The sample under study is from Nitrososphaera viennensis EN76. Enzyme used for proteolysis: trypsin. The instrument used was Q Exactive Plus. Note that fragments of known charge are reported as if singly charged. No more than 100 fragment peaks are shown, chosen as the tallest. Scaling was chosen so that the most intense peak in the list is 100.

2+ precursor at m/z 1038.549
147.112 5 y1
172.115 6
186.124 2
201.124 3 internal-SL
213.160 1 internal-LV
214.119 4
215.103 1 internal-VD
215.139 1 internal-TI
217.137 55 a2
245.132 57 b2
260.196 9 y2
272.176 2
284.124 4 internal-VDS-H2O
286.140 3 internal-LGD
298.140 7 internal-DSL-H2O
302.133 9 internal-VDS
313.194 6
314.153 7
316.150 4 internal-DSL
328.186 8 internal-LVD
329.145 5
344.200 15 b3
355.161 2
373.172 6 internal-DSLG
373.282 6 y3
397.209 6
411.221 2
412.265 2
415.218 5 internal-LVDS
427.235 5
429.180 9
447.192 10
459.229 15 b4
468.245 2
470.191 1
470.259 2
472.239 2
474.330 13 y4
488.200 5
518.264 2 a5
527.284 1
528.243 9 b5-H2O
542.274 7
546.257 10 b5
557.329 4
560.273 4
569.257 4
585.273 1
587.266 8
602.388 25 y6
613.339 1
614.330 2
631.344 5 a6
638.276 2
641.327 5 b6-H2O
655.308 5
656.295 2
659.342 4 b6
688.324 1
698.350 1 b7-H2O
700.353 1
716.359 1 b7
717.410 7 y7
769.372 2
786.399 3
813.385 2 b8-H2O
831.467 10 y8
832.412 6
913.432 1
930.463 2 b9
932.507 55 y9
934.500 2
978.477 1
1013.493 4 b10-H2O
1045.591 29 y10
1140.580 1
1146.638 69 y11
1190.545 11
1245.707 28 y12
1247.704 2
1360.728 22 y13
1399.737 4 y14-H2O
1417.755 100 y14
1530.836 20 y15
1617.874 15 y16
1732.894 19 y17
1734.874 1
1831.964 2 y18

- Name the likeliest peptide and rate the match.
  1. MLVDSLGDVTITNDGATILK, confident, 99%

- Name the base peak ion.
  m/z 1417.755 = y14; the last 14 residues (GDVTITNDGATILK), charge 1+.

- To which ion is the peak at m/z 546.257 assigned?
  At m/z 546.257 the ion is b5, which denotes the first 5 residues (MLVDS), charge 1+.

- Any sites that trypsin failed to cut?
  The peptide contains none.

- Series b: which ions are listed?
  b2, b3, b4, b5, b6, b7 and b9.